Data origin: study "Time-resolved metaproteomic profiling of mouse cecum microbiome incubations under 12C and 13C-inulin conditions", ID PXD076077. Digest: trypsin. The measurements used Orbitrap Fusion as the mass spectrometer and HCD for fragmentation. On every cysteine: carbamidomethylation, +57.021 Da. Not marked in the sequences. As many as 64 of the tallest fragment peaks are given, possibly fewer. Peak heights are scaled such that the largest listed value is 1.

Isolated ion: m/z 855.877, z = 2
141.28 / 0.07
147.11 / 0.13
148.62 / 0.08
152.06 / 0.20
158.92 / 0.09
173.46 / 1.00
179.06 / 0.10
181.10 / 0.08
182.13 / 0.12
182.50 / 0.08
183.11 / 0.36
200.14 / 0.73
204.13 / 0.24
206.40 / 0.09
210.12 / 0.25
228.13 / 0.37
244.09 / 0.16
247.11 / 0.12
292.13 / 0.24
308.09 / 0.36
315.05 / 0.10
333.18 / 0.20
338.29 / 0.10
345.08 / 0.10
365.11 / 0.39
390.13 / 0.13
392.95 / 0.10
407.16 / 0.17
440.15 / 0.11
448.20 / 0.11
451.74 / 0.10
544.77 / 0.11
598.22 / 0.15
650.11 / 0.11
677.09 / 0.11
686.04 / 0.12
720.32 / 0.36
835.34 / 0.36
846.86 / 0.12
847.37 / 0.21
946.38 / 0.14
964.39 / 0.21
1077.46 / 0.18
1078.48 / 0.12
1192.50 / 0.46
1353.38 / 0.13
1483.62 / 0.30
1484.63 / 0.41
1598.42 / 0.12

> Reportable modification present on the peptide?
No modifications to list.

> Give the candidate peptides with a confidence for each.
1. QVYQDLEDGSQDEGK - 99%

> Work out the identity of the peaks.
* 147.11 = y1+
* 200.14 = a2+
* 204.13 = y2+
* 210.12 = b2-H2O+
* 228.13 = b2+
* 244.09 = QD internal
* 292.13 = YQ internal
* 333.18 = y3+
* 407.16 = YQD internal
* 448.20 = y4+
* 720.32 = y7+
* 835.34 = y8+
* 846.86 = parent-H2O++
* 847.37 = parent-NH3++
* 946.38 = y9-H2O+
* 964.39 = y9+
* 1077.46 = y10+
* 1192.50 = y11+
* 1483.62 = y13+
* 1484.63 = y13+ 13C